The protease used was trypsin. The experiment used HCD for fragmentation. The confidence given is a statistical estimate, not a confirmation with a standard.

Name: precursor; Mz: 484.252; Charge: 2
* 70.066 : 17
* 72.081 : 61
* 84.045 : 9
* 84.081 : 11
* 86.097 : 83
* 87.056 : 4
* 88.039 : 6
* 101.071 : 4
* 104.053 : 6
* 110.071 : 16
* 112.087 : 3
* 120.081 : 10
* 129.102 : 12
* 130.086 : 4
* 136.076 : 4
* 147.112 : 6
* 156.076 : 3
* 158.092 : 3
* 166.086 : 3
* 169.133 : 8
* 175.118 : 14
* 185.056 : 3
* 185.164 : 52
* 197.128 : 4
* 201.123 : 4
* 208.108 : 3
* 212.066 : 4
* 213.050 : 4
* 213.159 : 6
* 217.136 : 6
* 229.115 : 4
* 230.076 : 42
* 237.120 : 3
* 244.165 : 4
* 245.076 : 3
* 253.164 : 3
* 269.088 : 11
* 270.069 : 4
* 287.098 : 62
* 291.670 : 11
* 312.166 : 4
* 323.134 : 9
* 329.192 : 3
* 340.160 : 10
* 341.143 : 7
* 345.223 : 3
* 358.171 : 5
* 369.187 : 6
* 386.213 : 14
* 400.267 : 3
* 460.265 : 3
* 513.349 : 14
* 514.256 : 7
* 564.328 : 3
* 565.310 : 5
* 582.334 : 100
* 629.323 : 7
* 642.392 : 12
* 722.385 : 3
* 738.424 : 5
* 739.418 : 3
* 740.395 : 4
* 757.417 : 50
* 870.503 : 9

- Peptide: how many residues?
  10 residues in total.

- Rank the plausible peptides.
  {"DNGVPVGPGR": "secure, 99%"}

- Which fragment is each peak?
  70.066 imm P
72.081 imm V
87.056 imm N
88.039 a1
112.087 imm R-17
158.092 y1-17
169.133 int(VP-28)
175.118 y1
197.128 int(VP)
212.066 b2-18
213.050 b2-17
230.076 b2
269.088 b3-18
270.069 b3-17
287.098 b3
291.670 y6^2+
312.166 y3-17
329.192 y3
369.187 y4-17
386.213 y4
565.310 y6-17
582.334 y6
738.424 y8

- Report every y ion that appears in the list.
  y1, y3, y4, y6 and y8.

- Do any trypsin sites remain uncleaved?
  It has none.